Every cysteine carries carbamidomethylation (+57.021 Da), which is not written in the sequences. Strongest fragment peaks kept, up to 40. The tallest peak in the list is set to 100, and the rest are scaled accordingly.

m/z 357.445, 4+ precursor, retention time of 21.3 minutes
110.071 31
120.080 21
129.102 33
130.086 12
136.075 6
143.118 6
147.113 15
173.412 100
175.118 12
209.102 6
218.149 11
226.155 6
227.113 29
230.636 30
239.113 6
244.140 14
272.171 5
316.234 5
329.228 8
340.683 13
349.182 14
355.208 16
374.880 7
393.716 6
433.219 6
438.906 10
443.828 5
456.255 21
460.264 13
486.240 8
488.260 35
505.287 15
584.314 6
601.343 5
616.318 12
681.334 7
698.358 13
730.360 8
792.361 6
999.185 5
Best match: LSRPFQNQTHAK, very strong
Modifications: none; Formula: C62H99N21O18; Share of listed intensity explained: 40%; Cleavages seen: 7 of 11; Observed mass: 1425.751 Da
What each peak is: 110.07 [immonium H]; 120.08 [immonium F]; 129.10 [y1-H2O]; 130.09 [y1-NH3]; 147.11 [y1]; 218.15 [y2]; 329.23 [a3]; 355.21 [y3]; 456.26 [y4]; 488.26 [int. SRPF]; 584.31 [y5]; 601.34 [b5]; 681.33 [y6-NH3]; 698.36 [y6]

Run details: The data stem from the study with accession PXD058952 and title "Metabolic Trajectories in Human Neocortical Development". This sample is of Homo sapiens origin. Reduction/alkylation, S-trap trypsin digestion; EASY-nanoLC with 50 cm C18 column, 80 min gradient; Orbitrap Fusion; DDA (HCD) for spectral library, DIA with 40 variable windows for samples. Digestion protease: trypsin. The spectra come from Orbitrap Fusion, and fragmentation was by HCD.